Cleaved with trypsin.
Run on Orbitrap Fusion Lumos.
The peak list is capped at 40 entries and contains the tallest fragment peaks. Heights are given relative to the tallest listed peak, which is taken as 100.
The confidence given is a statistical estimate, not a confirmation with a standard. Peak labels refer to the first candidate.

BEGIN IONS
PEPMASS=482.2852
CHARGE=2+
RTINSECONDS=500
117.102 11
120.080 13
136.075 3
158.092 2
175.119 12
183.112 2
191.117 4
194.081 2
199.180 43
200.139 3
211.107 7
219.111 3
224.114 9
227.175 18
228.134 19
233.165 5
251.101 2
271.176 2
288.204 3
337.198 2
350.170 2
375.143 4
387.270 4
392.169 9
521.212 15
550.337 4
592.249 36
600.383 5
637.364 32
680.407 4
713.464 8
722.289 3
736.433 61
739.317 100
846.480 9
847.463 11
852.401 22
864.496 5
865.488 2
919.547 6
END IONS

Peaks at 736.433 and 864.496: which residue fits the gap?
The gap is 128.063, which matches glutamine (Q), residue mass 128.059.

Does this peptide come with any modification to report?
Modifications to report: none.

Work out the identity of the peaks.
y1 = 175.119, y2 = 288.204, y3 = 387.270, y4 = 550.337, y5 = 637.364, y6 = 736.433, y7 = 864.496, b2 = 228.134, y1-NH3 = 158.092, y2-NH3 = 271.176, y7-H2O = 846.480, y7-NH3 = 847.463, b2-NH3 = 211.107, a2 = 200.139, VSY internal = 350.170, immonium Y = 136.075

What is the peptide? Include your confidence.
VQVSYVIR [99%]
Apparently also in the isolation window: ILFAEC[Carbamidomethyl]GR [z=2] - b2 = 227.175, y3 = 392.169, y4 = 521.212, y5 = 592.249, y6 = 739.317, y7 = 852.401